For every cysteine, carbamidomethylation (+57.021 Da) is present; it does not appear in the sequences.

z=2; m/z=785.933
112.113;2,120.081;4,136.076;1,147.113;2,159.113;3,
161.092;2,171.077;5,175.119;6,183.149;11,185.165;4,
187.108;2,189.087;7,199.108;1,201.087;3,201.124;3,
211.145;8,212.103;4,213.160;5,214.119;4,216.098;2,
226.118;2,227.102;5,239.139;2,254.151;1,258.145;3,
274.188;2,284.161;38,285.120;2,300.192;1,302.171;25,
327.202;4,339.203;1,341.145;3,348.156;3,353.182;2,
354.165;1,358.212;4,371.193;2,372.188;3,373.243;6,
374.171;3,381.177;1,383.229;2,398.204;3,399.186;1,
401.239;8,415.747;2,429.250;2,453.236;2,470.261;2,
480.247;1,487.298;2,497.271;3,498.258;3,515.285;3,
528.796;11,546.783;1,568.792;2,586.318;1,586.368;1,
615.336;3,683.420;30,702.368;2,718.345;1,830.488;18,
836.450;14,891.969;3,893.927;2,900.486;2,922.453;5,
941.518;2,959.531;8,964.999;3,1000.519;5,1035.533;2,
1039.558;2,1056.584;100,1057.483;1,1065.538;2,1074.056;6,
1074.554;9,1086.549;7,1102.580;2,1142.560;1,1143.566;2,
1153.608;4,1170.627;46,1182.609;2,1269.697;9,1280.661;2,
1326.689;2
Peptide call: TSLVNPEFPVNVVR [99%]
Chemical formula: C71H115N19O21 | Theoretical neutral mass: 1569.8515 Da | Explained intensity: 71% | Bonds covered: 11 of 13 | Order not fixed by the main ion series: T1-S2, N11-V12
Matched peaks: 175.119: y1, 274.188: y2, 487.298: y4, 586.368: y5, 683.420: y6, 830.488: y7, 415.747: y7^2+, 959.531: y8, 1056.584: y9, 528.796: y9^2+, 1170.627: y10, 1269.697: y11, 189.087: b2, 302.171: b3, 401.239: b4, 515.285: b5, 941.518: y8-H2O, 1039.558: y9-NH3, 1153.608: y10-NH3, 171.077: b2-H2O, 284.161: b3-H2O, 383.229: b4-H2O, 497.271: b5-H2O, 498.258: b5-NH3, 1280.661: b12-NH3, 161.092: a2, 373.243: a4, 185.165: int(LV-CO), 199.108: int(PE-CO), 201.124: int(SL), 212.103: int(NP), 213.160: int(LV), 214.119: int(VN), 227.102: int(PE), 300.192: int(SLV), 327.202: int(LVN), 341.145: int(NPE), 374.171: int(PEF), 120.081: immonium F

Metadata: The sample was taken from Synechocystis sp. PCC 6803 substr. GT-I. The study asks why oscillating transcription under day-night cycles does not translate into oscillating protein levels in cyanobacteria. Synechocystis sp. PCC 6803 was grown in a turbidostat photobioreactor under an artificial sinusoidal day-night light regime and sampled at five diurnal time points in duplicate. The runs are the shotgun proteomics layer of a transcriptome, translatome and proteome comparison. Bead-beating lysis in 8 M urea/TEAB, DTT/CAA reduction-alkylation, Lys-C then trypsin digestion, C18 Sep-Pak cleanup; nanoLC on 50 cm C18 column, 90 min gradient, Q Exactive HF data-dependent Top 8 acquisition. Recorded for this sample: strain: PCC 6803 substrain GT-I; material: cells; medium: BG-11; setting: turbidostat photobioreactor, artificial day-night light regime, 7% CO2. Digestion: trypsin. The spectra come from Q Exactive HF, and fragmentation was by HCD.